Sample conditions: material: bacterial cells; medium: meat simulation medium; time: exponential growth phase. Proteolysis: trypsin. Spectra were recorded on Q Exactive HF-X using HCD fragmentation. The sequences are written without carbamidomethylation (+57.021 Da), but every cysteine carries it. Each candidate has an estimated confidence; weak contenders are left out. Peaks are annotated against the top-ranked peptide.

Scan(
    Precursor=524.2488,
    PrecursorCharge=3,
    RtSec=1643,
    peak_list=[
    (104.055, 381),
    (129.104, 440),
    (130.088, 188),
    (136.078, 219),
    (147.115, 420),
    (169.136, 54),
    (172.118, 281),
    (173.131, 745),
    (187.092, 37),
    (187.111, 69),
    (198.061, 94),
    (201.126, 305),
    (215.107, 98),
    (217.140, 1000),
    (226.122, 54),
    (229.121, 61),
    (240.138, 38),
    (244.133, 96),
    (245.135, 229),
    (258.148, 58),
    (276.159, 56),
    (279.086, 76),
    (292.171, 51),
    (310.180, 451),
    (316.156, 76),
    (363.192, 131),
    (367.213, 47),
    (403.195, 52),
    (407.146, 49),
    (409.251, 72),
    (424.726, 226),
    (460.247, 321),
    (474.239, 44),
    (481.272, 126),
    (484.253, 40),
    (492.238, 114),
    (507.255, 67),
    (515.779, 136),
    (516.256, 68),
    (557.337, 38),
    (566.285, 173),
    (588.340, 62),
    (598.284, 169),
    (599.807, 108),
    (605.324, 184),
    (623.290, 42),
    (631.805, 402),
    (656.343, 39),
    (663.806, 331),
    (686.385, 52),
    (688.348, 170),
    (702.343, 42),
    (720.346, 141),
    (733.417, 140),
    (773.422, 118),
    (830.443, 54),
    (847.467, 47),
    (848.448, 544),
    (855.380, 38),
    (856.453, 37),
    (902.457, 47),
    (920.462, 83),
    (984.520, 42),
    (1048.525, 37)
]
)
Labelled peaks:
147.12 y1+ +K
276.16 y2+ +E
363.19 y3+ +S
460.25 y4+ +P
588.34 y5+ +K
773.42 y7+ +GQ
920.46 y8+ +M(+15.99)
1048.53 y9+ +Q
598.28 y10++ +M(+15.99)
663.81 y11++ +M
720.35 y12++ +L
245.14 b2+ +ML
129.10 y1-H2O+
130.09 y1-NH3+
258.15 y2-H2O+
902.46 y8-H2O+
984.52 y9-CH4SO+
516.26 y9-NH3++
566.29 y10-CH4SO++
631.81 y11-CH4SO++
688.35 y12-CH4SO++
217.14 a2+
407.15 internal MM(+15.99)Q
104.06 imm M
Best candidate: MLMM(+15.99)QM(+15.99)GQKPSEK, 98%
Mods: oxidation on M4 and oxidation on M6
Molecular formula: C63H111N17O21S4
Mass error: +14.1 ppm
Share of listed intensity explained: 50%
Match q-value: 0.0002
Order not fixed by the main ion series: G7-Q8
Probable co-eluting peptide: SLDKIESEK (2+), giving b2+ 201.13, b3+ 316.16, y4+ 492.24, b5+ 557.34, y5+ 605.32, b6+ 686.39, y6+ 733.42, y7+ 848.45